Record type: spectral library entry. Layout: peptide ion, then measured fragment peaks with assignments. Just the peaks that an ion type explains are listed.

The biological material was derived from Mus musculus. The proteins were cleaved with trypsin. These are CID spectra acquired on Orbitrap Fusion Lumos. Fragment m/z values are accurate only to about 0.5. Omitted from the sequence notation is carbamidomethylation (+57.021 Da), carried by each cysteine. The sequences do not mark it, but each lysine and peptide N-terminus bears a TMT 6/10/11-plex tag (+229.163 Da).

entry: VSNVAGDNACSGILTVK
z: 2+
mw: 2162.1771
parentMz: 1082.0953
peaks:
  - [329.31, 7, "b_1"]
  - [376.30, 22, "y_1"]
  - [416.33, 8, "b_2"]
  - [475.37, 13, "y_2"]
  - [530.33, 23, "b_3"]
  - [531.26, 5, "b_3 M+1"]
  - [576.41, 31, "y_3"]
  - [601.44, 14, "a_4"]
  - [629.42, 27, "b_4"]
  - [689.55, 32, "y_4"]
  - [700.49, 26, "b_5"]
  - [757.48, 9, "b_6"]
  - [802.65, 7, "y_5"]
  - [859.67, 16, "y_6"]
  - [872.55, 96, "b_7"]
  - [873.52, 13, "b_7 M+1"]
  - [946.64, 18, "y_7"]
  - [986.63, 16, "b_8"]
  - [987.60, 5, "b_8 M+1"]
  - [1057.59, 18, "b_9"]
  - [1058.43, 9, "b_9 M+1"]
  - [1073.29, 7, "precursor-H2O++"]
  - [1106.70, 16, "y_8"]
  - [1177.73, 18, "y_9"]
  - [1178.72, 6, "y_9 M+1"]
  - [1217.63, 16, "b_10"]
  - [1273.78, 7, "y_10-H2O"]
  - [1291.79, 100, "y_10"]
  - [1292.75, 19, "y_10 M+1"]
  - [1304.69, 10, "b_11"]
  - [1361.73, 14, "b_12"]
  - [1406.87, 12, "y_11"]
  - [1446.80, 9, "y_12-NH3 or a_13"]
  - [1457.82, 5, "b_13-NH3"]
  - [1463.88, 43, "y_12"]
  - [1464.85, 10, "y_12 M+1"]
  - [1474.83, 36, "b_13"]
  - [1475.79, 7, "b_13 M+1"]
  - [1534.90, 44, "y_13"]
  - [1535.92, 12, "y_13 M+1"]
  - [1587.90, 36, "b_14"]
  - [1588.98, 8, "b_14 M+1"]
  - [1633.98, 11, "y_14"]
  - [1670.91, 6, "b_15-H2O"]
  - [1688.98, 15, "b_15"]
  - [1748.12, 8, "y_15"]
  - [1770.02, 17, "b_16-H2O"]
  - [1788.03, 21, "b_16"]
  - [1788.92, 6, "b_16 M+1"]
  - [1835.03, 24, "y_16"]
  - [1836.02, 7, "y_16 M+1"]
Estimated probability: 0.99

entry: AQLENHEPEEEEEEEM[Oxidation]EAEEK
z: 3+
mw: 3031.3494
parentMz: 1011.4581
peaks:
  - [376.36, 19, "y_1"]
  - [461.84, 9, "b_6++"]
  - [505.38, 22, "y_2"]
  - [526.53, 32, "b_7++"]
  - [542.41, 7, "b_3"]
  - [634.46, 29, "y_3"]
  - [635.39, 7, "y_3 M+1"]
  - [639.56, 9, "b_9++"]
  - [671.51, 20, "b_4"]
  - [704.19, 14, "b_10++"]
  - [705.50, 41, "y_4"]
  - [706.52, 10, "y_4 M+1"]
  - [768.72, 29, "b_11++"]
  - [785.51, 19, "b_5"]
  - [816.52, 8, "y_5-H2O"]
  - [833.22, 36, "b_12++"]
  - [834.49, 33, "y_5"]
  - [835.56, 8, "y_5 M+1"]
  - [897.77, 49, "b_13++"]
  - [922.65, 26, "b_6"]
  - [923.62, 16, "b_6 M+1"]
  - [953.14, 13, "b_14-H2O++"]
  - [961.94, 34, "b_14++"]
  - [981.57, 29, "y_6"]
  - [982.69, 30, "y_14-H2O++"]
  - [1023.59, 8, "a_7"]
  - [1026.79, 30, "b_15++"]
  - [1034.65, 8, "b_7-NH3"]
  - [1051.64, 100, "b_7"]
  - [1052.63, 52, "b_7 M+1"]
  - [1092.53, 7, "y_7-H2O"]
  - [1100.32, 33, "b_16++"]
  - [1110.61, 22, "y_7"]
  - [1111.54, 11, "y_7 M+1"]
  - [1164.85, 53, "b_17++"]
  - [1181.74, 12, "y_17++"]
  - [1200.36, 43, "b_18++"]
  - [1239.63, 21, "y_8"]
  - [1240.68, 11, "y_8 M+1"]
  - [1264.56, 18, "b_19++"]
  - [1277.62, 7, "b_9"]
  - [1329.41, 43, "b_20++"]
  - [1368.66, 15, "y_9"]
  - [1369.68, 11, "y_9 M+1"]
  - [1497.71, 10, "y_10"]
  - [1498.74, 8, "y_10 M+1"]
  - [1981.85, 9, "y_14"]
  - [1982.87, 13, "y_14 M+1"]
Estimated probability: 0.99